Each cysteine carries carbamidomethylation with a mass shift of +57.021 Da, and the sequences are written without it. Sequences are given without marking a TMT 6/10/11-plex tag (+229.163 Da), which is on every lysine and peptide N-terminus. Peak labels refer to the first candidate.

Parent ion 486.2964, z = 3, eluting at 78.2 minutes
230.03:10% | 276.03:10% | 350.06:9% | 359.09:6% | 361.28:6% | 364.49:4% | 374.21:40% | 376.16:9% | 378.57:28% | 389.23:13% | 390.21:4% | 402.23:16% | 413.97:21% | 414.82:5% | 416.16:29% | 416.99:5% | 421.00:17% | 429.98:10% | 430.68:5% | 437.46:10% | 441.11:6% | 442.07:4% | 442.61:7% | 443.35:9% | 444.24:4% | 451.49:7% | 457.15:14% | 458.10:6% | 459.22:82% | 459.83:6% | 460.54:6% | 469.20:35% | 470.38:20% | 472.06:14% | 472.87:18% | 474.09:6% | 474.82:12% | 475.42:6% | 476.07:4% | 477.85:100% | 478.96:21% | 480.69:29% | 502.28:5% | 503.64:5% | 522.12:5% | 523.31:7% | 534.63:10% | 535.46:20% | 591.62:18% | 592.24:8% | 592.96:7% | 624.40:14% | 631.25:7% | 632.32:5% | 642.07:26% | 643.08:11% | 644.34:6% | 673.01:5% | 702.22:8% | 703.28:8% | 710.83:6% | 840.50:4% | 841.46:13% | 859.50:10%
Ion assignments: y2 = 276.03; y3 = 389.23; y4 = 502.28; y5 = 631.25; y6 = 702.22; b3 = 457.15; b6^2 = 378.57; b7^2 = 413.97; b8^2 = 477.85; b9^2 = 534.63; b10^2 = 591.62; b8-18^2 = 469.20; b11^2 or b5 = 642.07; y3 iso1 = 390.21; b3 iso1 = 458.10
Putative peptide: GAVQGIAELITR (probable, 90%)
Modifications: only the fixed ones
Chemical formula: C61[13C]4H114N17[15N]O19
Monoisotopic mass: 1455.8612 Da
Precursor mass error: +4.2 ppm
From protein: Cell division protein FtsZ (ftsZ, P0A9A8)
Organism: Escherichia coli
Measured neutral mass: 1455.867 Da

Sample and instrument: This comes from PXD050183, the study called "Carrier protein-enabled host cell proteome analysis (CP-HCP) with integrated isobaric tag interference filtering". Material from Escherichia coli was analysed. Recorded for this sample: strain: DH5-alpha; material: cell lysate digest; medium: LB broth. The proteins underwent trypsin digestion. The instrument in this experiment was Orbitrap Fusion; ions were fragmented by CID. Fragment tolerance: 0.5 m/z.